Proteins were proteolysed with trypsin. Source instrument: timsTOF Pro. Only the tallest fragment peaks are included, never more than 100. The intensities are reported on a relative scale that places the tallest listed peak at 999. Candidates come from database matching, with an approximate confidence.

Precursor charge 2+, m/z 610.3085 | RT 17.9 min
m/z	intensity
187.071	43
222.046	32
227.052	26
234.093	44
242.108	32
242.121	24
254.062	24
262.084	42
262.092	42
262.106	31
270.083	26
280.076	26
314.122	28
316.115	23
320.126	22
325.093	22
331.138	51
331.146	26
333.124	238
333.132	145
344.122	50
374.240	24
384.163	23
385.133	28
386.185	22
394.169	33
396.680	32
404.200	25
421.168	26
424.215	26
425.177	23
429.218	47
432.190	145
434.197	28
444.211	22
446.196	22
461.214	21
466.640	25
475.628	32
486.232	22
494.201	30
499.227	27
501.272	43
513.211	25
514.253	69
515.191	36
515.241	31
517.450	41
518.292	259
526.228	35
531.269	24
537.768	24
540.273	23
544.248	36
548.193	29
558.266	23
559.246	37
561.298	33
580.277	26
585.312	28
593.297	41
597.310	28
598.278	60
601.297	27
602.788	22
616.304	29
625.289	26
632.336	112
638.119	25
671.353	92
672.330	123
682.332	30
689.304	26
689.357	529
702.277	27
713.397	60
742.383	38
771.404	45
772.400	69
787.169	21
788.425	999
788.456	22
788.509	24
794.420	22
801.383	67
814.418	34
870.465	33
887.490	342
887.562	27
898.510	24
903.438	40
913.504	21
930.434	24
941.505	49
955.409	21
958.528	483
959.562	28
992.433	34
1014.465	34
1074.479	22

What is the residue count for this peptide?
Residue count: 12.

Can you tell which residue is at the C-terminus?
That is lysine (K).

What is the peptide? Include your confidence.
{"TC[Carbamidomethyl]AVVGNSGNLK": "high, 99%"}

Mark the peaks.
a2 = 234.093 | b2 = 262.084 | b3 = 333.124 | y3 = 374.240 | b4 = 432.190 | y5-NH3 = 501.272 | y5 = 518.292 | prec-H2O++ = 601.297 | y6 = 632.336 | y7-H2O = 671.353 | y7-NH3 = 672.330 | y7 = 689.357 | y8-NH3 = 771.404 | y8 = 788.425 | y9-NH3 = 870.465 | y9 = 887.490 | y10-NH3 = 941.505 | y10 = 958.528

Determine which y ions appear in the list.
y3, y5, y6, y7, y8, y9 and y10.

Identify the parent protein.
CMP-N-acetylneuraminate-beta-galactosamide-alpha-2,3-sialyltransferase 1 (st3gal1l3, A0A8C1K712, Cyprinus carpio), residues 144 to 155 (shared; other genes: 22).

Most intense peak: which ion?
m/z 788.425 is labelled y8, which refers to the last 8 residues (VGNSGNLK), charge 1+.